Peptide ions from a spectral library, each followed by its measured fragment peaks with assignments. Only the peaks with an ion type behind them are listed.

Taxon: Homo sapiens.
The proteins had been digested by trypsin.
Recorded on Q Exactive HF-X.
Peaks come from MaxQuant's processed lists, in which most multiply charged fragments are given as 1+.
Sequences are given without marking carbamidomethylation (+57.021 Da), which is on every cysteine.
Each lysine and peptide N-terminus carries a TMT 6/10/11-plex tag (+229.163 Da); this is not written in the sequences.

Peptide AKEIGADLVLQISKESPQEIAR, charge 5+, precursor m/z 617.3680
101.071 <3> = imm(Q); 175.119 <6> = y1; 230.171 <12> = intact tag; 242.151 <4> = int LQ; 359.241 <2> = y3;
450.801 <2> = b4++; 713.396 <7> = y6; 787.510 <3> = b3; 800.429 <3> = y7; 957.616 <5> = b5;
1028.653 <4> = b6; 1143.681 <100> = b7; 1228.771 <3> = a8; 1256.765 <46> = b8; 1286.730 <4> = y9;
1327.839 <3> = a9; 1355.834 <22> = b9; 1373.763 <19> = y10; 1468.918 <3> = b10; 1486.847 <16> = y11;
1597.883 <5> = y12-NH3; 1614.907 <13> = y12; 1727.991 <10> = y13
Confidence: almost certain, 99%

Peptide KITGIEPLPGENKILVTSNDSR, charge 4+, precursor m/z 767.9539
175.120 <20> = y1; 230.171 <93> = intact tag; 262.152 <100> = y2; 559.435 <10> = a1; 587.430 <17> = b1;
672.520 <11> = a2; 700.515 <11> = b2; 755.427 <15> = int PGENK; 778.373 <11> = y7; 801.562 <13> = b3;
858.585 <46> = b4; 868.511 <14> = int PGENKI; 891.457 <12> = y8; 943.674 <44> = a5; 971.669 <37> = b5;
1072.717 <21> = a6; 1100.712 <94> = b6; 1197.766 <60> = b7; 1282.853 <11> = a8; 1310.850 <33> = b8;
1758.963 <65> = y14; 1969.101 <18> = y16
Confidence: almost certain, 99%

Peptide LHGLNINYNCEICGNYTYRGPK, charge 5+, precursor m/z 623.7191
102.055 <12> = imm(E); 110.072 <37> = imm(H); 133.043 <27> = imm(C(cam)); 136.076 <43> = imm(Y); 230.171 <65> = intact tag;
278.115 <11> = int NY; 343.255 <12> = b1; 376.277 <31> = y1; 480.315 <10> = b2; 530.352 <14> = y3;
650.421 <18> = b4; 764.465 <91> = b5; 849.554 <20> = a6; 877.549 <43> = b6; 950.565 <10> = y6;
991.592 <74> = b7; 1113.625 <12> = y7; 1154.656 <23> = b8; 1227.674 <11> = y8; 1268.701 <10> = b9;
1284.694 <46> = y9; 1444.725 <100> = y10; 1557.809 <33> = y11
Confidence: almost certain, 99%

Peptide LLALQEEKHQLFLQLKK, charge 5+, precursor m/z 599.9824
101.071 <19> = imm(Q); 110.072 <49> = imm(H); 120.081 <30> = imm(F); 230.171 <100> = intact tag; 315.260 <10> = a1;
343.255 <24> = b1; 376.277 <39> = y1; 456.340 <30> = b2; 527.377 <74> = b3; 640.462 <35> = b4;
733.536 <13> = y2; 768.521 <12> = b5; 846.621 <24> = y3; 974.680 <44> = y4; 1087.764 <52> = y5;
1234.833 <85> = y6; 1347.918 <55> = y7; 1355.871 <17> = a8; 1383.866 <64> = b8; 1458.951 <11> = y8-NH3;
1475.981 <19> = y8; 1492.931 <38> = a9; 1520.926 <49> = b9; 1613.036 <10> = y9; 1620.989 <18> = a10;
1648.984 <60> = b10; 1762.071 <19> = b11; 2228.385 <14> = y12
Confidence: almost certain, 99%